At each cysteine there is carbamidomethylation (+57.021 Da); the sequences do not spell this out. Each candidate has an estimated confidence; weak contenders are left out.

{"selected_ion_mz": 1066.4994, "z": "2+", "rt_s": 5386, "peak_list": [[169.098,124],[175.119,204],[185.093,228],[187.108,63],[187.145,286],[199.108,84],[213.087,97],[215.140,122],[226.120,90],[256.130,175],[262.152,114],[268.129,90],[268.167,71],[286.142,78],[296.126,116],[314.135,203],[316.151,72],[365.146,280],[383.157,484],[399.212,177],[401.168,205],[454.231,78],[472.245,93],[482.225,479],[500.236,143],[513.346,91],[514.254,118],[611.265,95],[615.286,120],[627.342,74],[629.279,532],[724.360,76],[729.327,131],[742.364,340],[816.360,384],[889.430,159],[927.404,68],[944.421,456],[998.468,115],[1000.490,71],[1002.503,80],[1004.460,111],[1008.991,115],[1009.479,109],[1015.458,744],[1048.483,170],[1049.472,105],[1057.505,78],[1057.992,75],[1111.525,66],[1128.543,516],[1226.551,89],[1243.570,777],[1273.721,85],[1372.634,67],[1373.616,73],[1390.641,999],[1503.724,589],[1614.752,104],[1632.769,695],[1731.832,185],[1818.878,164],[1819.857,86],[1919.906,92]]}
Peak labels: 175.119 = y1 +R; 262.152 = y2 +S; 399.212 = y3 +H; 615.286 = y5 +SE; 729.327 = y6 +N; 816.360 = y7 +S; 944.421 = y8 +Q; 1015.458 = y9 +A; 1128.543 = y10 +L; 1243.570 = y11 +D; 1390.641 = y12 +F; 1503.724 = y13 +L; 1632.769 = y14 +E; 1731.832 = y15 +V; 1818.878 = y16 +S; 1919.906 = y17 +T; 1008.991 = y18^2+ +P; 213.087 = b2 +DP; 314.135 = b3 +T; 401.168 = b4 +S; 500.236 = b5 +V; 629.279 = b6 +E; 742.364 = b7 +L; 889.430 = b8 +F; 1004.460 = b9 +D; 1111.525 = y10-NH3; 1226.551 = y11-NH3; 1372.634 = y12-H2O; 1373.616 = y12-NH3; 1614.752 = y14-H2O; 296.126 = b3-H2O; 383.157 = b4-H2O; 482.225 = b5-H2O; 611.265 = b6-H2O; 724.360 = b7-H2O; 185.093 = a2; 286.142 = a3; 1057.505 = precursor-H2O^2+; 1057.992 = precursor-NH3^2+; 169.098 = int. SV-H2O; 187.108 = int. SV; 199.108 = int. PT; 316.151 = int. SVE; 514.254 = int. PTSVE
Best hit: DPTSVELFDLAQSNSEHSR (high)
Modifications: none | Chemical formula: C89H138N26O35 | Error: +1.2 ppm | Cleavages seen: 17 of 18 | Protein's organism: Bombyx mori | Observed mass: 2130.984 Da | Order not fixed by the main ion series: S15-E16

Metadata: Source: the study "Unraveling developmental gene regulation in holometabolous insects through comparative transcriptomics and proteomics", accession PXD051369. organism=Bombyx mori. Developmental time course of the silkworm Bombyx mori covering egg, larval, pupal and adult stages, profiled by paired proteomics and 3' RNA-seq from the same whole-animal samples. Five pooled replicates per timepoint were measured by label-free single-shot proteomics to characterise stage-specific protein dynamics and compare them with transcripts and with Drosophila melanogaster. The sample: material: whole animal; time: pupa, day 3 post-pupation; stage: pupa. Digestion was done with trypsin. MS2 spectra: HCD, acquired on Orbitrap Exploris 480.